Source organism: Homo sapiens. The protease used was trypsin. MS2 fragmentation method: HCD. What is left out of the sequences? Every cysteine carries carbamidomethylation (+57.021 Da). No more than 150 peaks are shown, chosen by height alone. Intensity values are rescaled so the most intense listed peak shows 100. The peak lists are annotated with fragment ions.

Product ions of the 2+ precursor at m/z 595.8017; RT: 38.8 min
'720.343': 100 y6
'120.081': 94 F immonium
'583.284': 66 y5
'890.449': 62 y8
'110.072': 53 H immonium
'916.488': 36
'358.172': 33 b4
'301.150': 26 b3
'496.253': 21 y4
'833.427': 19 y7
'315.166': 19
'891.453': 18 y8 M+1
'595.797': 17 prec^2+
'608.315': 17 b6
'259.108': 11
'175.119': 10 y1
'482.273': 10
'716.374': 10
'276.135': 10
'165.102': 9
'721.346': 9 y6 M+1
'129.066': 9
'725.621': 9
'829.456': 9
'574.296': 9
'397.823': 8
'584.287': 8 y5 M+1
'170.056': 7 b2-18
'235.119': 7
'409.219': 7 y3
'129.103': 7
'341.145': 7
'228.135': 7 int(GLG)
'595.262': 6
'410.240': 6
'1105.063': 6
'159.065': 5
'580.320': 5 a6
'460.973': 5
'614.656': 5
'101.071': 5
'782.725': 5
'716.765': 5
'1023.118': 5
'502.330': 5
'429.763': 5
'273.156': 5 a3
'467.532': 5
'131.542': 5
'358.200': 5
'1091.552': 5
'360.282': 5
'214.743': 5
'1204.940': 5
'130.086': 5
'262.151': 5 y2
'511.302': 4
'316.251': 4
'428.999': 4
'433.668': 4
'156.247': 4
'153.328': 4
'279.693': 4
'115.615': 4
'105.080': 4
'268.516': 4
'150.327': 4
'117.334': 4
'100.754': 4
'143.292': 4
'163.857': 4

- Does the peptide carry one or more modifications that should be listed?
  Yes, list carbamylation on the N-terminus.

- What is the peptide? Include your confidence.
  {"[Carbamyl]-SGLGLHSSFSR": 0.99}

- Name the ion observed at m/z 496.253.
  m/z 496.253, ion y4, the last 4 residues (SFSR), charge 1+.